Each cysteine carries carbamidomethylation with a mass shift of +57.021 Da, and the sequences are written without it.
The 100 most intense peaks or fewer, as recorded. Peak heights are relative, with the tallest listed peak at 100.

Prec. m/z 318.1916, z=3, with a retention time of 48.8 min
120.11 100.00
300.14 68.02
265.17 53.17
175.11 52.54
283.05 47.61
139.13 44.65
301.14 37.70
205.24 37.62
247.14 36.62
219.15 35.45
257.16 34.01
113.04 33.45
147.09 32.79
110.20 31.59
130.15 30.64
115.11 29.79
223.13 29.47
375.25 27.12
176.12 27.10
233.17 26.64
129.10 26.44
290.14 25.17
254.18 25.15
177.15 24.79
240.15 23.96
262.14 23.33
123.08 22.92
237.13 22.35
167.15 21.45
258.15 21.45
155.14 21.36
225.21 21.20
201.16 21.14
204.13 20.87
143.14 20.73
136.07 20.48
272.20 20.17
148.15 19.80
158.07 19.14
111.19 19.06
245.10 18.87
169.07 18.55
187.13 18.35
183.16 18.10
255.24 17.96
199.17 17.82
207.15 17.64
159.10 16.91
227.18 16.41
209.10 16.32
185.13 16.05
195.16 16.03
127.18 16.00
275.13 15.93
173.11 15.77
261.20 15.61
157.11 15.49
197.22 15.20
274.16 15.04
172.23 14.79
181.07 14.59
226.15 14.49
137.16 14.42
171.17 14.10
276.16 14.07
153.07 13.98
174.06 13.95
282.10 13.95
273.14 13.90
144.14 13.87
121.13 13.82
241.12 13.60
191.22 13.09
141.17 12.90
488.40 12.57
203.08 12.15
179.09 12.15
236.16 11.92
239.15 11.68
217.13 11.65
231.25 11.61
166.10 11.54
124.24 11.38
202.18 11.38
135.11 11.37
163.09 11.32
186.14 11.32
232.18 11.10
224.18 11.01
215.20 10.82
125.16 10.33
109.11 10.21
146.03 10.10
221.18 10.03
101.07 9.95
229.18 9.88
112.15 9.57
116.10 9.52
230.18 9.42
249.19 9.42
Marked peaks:
m/z 147.09: y1
m/z 375.25: y3
m/z 257.16: b2
m/z 300.14: a3
m/z 110.20: immonium H
Peptide matches:
- KQAIHDLK: possible
Observed mass: 951.553 Da

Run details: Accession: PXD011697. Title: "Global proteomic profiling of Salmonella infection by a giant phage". Origin (species): Salmonella phage SPN3US. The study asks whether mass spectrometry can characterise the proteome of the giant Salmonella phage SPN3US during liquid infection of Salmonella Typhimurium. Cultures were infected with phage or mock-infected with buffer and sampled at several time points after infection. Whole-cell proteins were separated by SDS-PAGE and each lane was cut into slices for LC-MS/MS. Proteins were digested with trypsin. The mass spectrometer was Orbitrap Fusion Lumos. The fragment scans are low resolution (about ±0.5 m/z).